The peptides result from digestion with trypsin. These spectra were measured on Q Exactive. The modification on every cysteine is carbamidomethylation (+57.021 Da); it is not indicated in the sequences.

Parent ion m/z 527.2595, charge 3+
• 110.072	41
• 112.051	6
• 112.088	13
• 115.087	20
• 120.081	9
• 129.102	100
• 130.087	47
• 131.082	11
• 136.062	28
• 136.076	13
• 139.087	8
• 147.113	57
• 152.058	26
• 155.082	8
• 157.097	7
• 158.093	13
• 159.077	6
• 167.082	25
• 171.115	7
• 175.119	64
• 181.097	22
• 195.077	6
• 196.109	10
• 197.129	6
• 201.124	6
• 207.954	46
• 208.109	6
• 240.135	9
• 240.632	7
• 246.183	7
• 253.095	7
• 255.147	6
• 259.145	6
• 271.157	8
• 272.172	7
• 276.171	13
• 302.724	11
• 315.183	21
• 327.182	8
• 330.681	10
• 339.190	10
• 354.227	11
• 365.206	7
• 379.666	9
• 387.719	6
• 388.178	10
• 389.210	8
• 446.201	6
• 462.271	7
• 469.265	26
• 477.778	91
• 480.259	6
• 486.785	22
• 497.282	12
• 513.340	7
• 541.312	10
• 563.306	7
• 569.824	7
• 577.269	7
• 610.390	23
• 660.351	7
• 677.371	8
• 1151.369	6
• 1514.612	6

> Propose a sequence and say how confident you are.
  KERT[+79.9663]PT[+79.9663]PPPVAVK [99%]

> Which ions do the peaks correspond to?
{"Imm-R-NH3": 112.088, "y1-H2O": 129.102, "y1-NH3": 130.087, "y1": 147.113, "b2-H2O": 240.135, "y2": 246.183, "y7^2": 354.227, "b6-H3PO4^2": 388.178, "b4-H3PO4": 497.282, "y5": 513.340, "y6": 610.390}

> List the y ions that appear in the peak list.
y1, y2, y5, y6 and y7.

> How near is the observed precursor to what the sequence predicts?
The calculated m/z is 527.2597, so the error is -0.3 ppm.

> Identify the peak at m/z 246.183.
The ion observed at m/z 246.183 is y2. It represents the last 2 residues (VK), charge 1+.

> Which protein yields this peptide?
Pre-mRNA-splicing factor cwc22 (msp-1, Q7RX84), residues 155 to 167.